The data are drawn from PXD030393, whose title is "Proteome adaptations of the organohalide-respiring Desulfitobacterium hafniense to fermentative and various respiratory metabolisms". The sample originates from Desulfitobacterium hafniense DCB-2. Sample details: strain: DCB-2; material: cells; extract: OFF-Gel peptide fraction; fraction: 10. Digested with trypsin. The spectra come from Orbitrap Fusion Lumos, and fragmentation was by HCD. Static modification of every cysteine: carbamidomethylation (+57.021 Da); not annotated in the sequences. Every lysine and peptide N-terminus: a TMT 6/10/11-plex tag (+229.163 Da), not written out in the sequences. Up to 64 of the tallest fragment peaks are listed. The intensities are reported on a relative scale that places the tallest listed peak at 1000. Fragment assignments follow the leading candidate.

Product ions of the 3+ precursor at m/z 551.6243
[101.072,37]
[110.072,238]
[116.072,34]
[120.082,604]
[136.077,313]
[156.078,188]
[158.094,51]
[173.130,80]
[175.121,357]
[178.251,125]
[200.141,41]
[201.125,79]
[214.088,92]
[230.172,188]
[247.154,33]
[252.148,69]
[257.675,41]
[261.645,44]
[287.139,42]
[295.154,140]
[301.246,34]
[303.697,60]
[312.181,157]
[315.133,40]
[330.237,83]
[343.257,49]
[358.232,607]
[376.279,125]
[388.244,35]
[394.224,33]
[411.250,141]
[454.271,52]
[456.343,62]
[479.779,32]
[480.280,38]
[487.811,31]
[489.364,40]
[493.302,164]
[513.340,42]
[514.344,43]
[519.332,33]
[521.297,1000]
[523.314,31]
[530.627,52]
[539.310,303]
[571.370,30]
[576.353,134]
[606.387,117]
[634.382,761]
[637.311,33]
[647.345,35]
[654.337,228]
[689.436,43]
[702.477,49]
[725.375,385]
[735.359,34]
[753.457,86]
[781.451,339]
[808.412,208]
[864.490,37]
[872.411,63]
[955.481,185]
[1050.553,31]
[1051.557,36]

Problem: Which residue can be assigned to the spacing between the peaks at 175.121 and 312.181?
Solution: The separation is 137.060, consistent with histidine (H) at residue mass 137.059.

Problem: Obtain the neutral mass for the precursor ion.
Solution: 1651.851 Da; that is (m/z − 1.00728) times 3.

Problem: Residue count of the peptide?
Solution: It contains 11 residues.

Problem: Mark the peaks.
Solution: y1 +R 175.12, y2 +H 312.18, y3 +V 411.25, y4 +Q 539.31, y5 +D 654.34, y6 +A 725.38, y7 +M[Oxidation] 872.41, b1 +Q 358.23, b2 +Y 521.30, b3 +I 634.38, b4 +F 781.45, y1-NH3 158.09, y2-NH3 295.15, y3-NH3 394.22, y4-NH3++ 261.65, y5-NH3 637.31, y7-CH4SO 808.41, y8-CH4SO 955.48, b5-CH4SO 864.49, b7-CH4SO 1050.55, a1 330.24, a2 493.30, a3 606.39, a4 753.46, int. ADQ 315.13, immonium Q 101.07, immonium H 110.07, immonium F 120.08, immonium Y 136.08, whole tag 230.17, b7-CH4SO 13C 1051.56

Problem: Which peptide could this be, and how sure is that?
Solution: QYIFM[Oxidation]ADQVHR
Chance of being right: 0.99

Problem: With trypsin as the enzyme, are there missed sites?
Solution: Missed sites: 0.